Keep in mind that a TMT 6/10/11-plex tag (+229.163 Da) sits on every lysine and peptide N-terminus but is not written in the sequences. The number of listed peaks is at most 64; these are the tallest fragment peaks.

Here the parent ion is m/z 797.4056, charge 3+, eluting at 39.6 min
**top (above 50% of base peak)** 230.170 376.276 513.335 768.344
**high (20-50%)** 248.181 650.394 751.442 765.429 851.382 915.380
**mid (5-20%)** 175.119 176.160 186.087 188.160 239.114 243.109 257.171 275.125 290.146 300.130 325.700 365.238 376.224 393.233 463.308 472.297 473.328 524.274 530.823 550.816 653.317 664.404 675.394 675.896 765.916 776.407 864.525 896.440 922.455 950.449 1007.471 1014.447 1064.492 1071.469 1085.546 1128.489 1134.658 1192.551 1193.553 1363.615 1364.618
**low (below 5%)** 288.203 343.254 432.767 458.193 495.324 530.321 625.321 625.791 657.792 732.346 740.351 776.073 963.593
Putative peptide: YMEDM(ox)VGGQGNVLTHHK, probability 99%
Formula: C97[13C]8H166N26[15N]2O31S2
Theoretical neutral mass: 2389.1924 Da
Precursor error: +1.1 ppm
Bonds covered: 15 of 16
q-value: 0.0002
From protein: Proline dehydrogenase 1, mitochondrial (slgA, Q04499)
Organism: Drosophila melanogaster
Observed mass: 2389.195 Da
Stretches of unproven order: G10-N11
Assigned peaks:
| m/z | ion |
|---|---|
| 186.087 | GQ internal |
| 230.170 | whole tag |
| 239.114 | TH internal |
| 243.109 | GGQ internal |
| 257.171 | y2^2+ |
| 275.125 | HH internal |
| 300.130 | QGN internal |
| 325.700 | y3^2+ |
| 365.238 | a1 |
| 376.224 | y4^2+ |
| 376.276 | y1 |
| 393.233 | b1 |
| 432.767 | y5^2+ |
| 495.324 | y2-H2O |
| 513.335 | y2 |
| 524.274 | b2 |
| 530.321 | y7-H2O^2+ |
| 625.321 | a3 |
| 650.394 | y3 |
| 653.317 | b3 |
| 740.351 | a4 |
| 751.442 | y4 |
| 768.344 | b4 |
| 776.073 | precursor-CH4SO^3+ |
| 776.407 | precursor-CH4SO^3+ iso1 |
| 851.382 | b5-CH4SO |
| 864.525 | y5 |
| 915.380 | b5 |
| 950.449 | b6-CH4SO |
| 963.593 | y6 |
| 1007.471 | b7-CH4SO |
| 1014.447 | b6 |
| 1064.492 | b8-CH4SO |
| 1071.469 | b7 |
| 1128.489 | b8 |
| 1134.658 | y8 |
| 1192.551 | b9-CH4SO |
| 1193.553 | b9-CH4SO iso1 |
| 1363.615 | b11-CH4SO |
| 1364.618 | b11-CH4SO iso1 |

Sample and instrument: Sample origin: Drosophila melanogaster. Conditions of this sample: run type: fraction series; strain: w1118; material: thorax (skeletal muscle), male; mixed conditions: age 1 week and 8 weeks; fraction: 15. For digestion, trypsin was used. MS/MS on Orbitrap Fusion, fragmentation by HCD.